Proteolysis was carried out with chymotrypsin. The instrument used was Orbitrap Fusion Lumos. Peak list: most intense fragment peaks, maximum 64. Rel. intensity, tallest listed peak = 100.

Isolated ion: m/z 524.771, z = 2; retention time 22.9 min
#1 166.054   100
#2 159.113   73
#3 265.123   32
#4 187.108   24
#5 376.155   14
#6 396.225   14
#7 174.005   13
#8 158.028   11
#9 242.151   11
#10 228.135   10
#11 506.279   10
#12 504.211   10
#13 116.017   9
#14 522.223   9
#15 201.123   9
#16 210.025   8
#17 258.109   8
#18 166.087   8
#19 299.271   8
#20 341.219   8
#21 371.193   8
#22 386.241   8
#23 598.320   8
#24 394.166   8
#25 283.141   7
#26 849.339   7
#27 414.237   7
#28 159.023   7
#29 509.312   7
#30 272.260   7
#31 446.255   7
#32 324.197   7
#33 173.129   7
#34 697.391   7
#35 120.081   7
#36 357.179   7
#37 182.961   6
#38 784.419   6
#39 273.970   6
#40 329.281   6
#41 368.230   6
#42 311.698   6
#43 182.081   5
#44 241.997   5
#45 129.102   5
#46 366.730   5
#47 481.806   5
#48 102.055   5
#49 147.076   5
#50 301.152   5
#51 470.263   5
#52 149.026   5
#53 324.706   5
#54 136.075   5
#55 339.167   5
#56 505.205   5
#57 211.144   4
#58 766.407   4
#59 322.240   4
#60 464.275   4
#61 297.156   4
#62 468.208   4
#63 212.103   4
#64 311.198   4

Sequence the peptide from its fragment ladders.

The precursor's neutral mass is 1047.527 Da, given m/z 524.771 and charge 2+.

y ions, from the C-terminus, starting at water plus a proton (19.018):
y1 166.054: +147.036 = M(+15.99)
y2 265.123: +99.069 = V
y3 394.166: +129.043 = E
y4 522.223: +128.057 = Q
Last y -> MH+ (whole peptide): 526.31 = a gap, left open

b-ion ladder, read starting at the N-terminus, from a single proton (1.007):
b2 187.108: +186.101 = possibly S + V (order not shown)
b(n) 301.152: +114.044 = perhaps N, or G + G
b(n) 414.237: +113.085 = L/I
b(n) 784.419: +370.182 = a gap, left open
Difference between MH+ less water and the last b ion: 246.11 = possibly M(+15.99) + V (order not shown)

Between the cleavages of b 414.237 and y 522.223, by the precursor mass: 113.08 = L/I

These singly charged ions give only part of the sequence: {186.101}{114.044}LLQEVM[+15.9949]. Each L may be isoleucine.

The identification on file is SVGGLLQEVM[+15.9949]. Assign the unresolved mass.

Gap 186.101 -> SV (186.100)
Gap 114.044 -> GG (114.043)
Its calculated mass is 1047.527 Da, and the precursor gives 1047.527.

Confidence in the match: secure, 99%
Peak annotations:
y1: 166.054
a2: 159.113
y2: 265.123
b2: 187.108
y3-H2O: 376.155
b5-H2O: 396.225
internal LQ: 242.151
internal GGL: 228.135
y4-H2O: 504.211
y4: 522.223
y2-CH4SO: 201.123
internal QE: 258.109
internal GGLL: 341.219
internal LQE: 371.193
a5: 386.241
y3: 394.166
b4-H2O: 283.141
b5: 414.237
b6-H2O: 509.312
internal QEV: 357.179
b8: 784.419
immonium E: 102.055
b4: 301.152
internal LQEV: 470.263
internal QEV-H2O: 339.167
b8-H2O: 766.407